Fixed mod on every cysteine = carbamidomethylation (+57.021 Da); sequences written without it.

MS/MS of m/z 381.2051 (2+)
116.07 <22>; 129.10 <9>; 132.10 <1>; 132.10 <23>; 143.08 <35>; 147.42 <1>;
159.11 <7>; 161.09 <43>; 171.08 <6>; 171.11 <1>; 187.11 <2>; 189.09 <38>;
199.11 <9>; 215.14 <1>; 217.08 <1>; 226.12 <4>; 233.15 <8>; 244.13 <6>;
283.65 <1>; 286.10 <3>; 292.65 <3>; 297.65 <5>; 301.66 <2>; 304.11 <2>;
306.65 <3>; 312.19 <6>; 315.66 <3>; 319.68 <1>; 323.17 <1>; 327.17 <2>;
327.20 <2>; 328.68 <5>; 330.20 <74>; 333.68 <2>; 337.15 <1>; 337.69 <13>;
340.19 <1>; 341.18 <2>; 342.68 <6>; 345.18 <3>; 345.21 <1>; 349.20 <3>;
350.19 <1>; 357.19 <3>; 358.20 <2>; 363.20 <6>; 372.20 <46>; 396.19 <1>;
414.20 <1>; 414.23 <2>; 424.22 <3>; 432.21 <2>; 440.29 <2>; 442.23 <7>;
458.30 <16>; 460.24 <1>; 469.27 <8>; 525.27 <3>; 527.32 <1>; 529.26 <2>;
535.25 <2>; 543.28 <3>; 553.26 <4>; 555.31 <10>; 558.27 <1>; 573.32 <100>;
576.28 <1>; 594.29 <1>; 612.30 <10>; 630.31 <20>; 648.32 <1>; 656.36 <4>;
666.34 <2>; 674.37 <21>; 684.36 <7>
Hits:
  STDKPTL 99%
Modifications: none
Formula: C32H56N8O13
Matched intensity: 75%
Bond coverage: 6 of 6
Precursor neutral mass: 760.396 Da
Marked peaks:
132.10 → y1
161.09 → a2
171.08 → b2-H2O
171.11 → internal PT-CO
189.09 → b2
199.11 → internal PT
215.14 → y2-H2O
217.08 → internal TD
233.15 → y2
244.13 → internal DK
286.10 → b3-H2O
304.11 → b3
306.65 → b6-H2O++
312.19 → y3-H2O
315.66 → b6++
327.17 → internal TDK-H2O
327.20 → internal KPT
328.68 → y6-H2O++
330.20 → y3
337.69 → y6++
341.18 → internal DKP
345.18 → internal TDK
372.20 → p-H2O++
414.20 → b4-H2O
432.21 → b4
440.29 → y4-H2O
442.23 → internal TDKP
458.30 → y4
529.26 → b5
555.31 → y5-H2O
573.32 → y5
612.30 → b6-H2O
630.31 → b6
656.36 → y6-H2O
674.37 → y6

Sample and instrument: Experimental condition: run type: standard. Acquired with HCD fragmentation. Origin: chemical peptide synthesis.